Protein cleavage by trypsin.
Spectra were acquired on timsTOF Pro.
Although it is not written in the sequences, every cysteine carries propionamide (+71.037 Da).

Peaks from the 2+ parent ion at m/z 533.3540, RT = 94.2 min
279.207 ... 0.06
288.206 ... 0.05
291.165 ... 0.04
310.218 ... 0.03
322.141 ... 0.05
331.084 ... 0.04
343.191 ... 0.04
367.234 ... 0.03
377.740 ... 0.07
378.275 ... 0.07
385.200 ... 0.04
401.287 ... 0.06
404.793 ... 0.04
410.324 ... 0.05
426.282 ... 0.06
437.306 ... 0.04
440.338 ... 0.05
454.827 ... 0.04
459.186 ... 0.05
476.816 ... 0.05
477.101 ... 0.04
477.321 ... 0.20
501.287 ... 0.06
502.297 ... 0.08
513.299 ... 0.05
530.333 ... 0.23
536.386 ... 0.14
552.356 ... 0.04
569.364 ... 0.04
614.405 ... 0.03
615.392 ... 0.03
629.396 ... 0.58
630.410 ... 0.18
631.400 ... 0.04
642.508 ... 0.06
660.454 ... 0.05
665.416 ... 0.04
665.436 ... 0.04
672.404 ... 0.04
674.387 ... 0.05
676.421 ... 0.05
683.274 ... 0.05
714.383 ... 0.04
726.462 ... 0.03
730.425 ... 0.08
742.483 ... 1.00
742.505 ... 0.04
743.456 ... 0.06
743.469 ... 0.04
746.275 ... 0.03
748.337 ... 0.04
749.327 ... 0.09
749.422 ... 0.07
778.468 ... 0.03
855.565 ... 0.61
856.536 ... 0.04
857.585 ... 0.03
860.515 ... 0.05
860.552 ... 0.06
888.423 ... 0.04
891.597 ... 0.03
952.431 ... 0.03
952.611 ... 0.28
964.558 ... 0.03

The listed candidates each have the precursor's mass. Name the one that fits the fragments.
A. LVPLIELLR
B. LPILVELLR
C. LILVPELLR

It is B, LPILVELLR.

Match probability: 0.99
Annotation:
* 742.483 = y6
* 855.565 = y7
* 629.396 = y5
* 952.611 = y8
* 530.333 = y4
* 536.386 = b5
* 401.287 = y3
* 476.816 = y8^2+
* 513.299 = y4-NH3
* 288.206 = y2
* 437.306 = b4
* 665.416 = b6
* 891.597 = b8